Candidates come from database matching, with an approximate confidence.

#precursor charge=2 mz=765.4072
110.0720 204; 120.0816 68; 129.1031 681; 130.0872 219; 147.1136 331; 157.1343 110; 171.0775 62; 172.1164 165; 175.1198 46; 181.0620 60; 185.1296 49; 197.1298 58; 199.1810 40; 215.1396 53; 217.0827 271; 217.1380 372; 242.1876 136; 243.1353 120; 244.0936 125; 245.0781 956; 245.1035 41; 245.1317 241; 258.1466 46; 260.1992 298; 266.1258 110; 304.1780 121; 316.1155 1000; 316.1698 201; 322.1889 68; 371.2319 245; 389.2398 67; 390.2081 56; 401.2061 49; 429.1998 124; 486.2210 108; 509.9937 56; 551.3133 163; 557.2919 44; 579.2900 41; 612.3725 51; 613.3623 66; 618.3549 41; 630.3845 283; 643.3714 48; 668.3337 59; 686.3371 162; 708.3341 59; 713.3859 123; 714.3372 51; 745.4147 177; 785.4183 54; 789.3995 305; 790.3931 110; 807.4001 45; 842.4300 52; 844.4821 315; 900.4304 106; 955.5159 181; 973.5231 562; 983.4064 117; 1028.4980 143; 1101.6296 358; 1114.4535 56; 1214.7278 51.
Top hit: DEALKEVDQIELK
Est. probability: 99%
PTMs: none | Mass error: +0.9 ppm | Explained intensity: 72% | Backbone bonds with an ion: 11 of 12 | Protein match: Exocyst complex component 1 (EXOC1, Q9NV70) | Measured neutral mass: 1528.800 Da
Fragment assignments: {"147.1136": "y(1)", "260.1992": "y(2)", "389.2398": "y(3)", "630.3845": "y(5)", "745.4147": "y(6)", "844.4821": "y(7)", "973.5231": "y(8)", "1101.6296": "y(9)", "551.3133": "y(9)++", "643.3714": "y(11)++", "245.0781": "b(2)", "316.1155": "b(3)", "429.1998": "b(4)", "557.2919": "b(5)", "686.3371": "b(6)", "785.4183": "b(7)", "900.4304": "b(8)", "1028.4980": "b(9)", "129.1031": "y(1)-H2O", "130.0872": "y(1)-NH3", "242.1876": "y(2)-H2O", "371.2319": "y(3)-H2O", "612.3725": "y(5)-H2O", "613.3623": "y(5)-NH3", "955.5159": "y(8)-H2O", "668.3337": "b(6)-H2O", "217.0827": "a(2)", "401.2061": "a(4)", "157.1343": "internal AL-CO", "185.1296": "internal AL", "215.1396": "internal IE-CO", "243.1353": "internal IE", "244.0936": "internal DQ", "258.1466": "internal KE", "486.2210": "internal DQIE"}

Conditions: The sample was taken from Homo sapiens. Note that fragmentation was by HCD.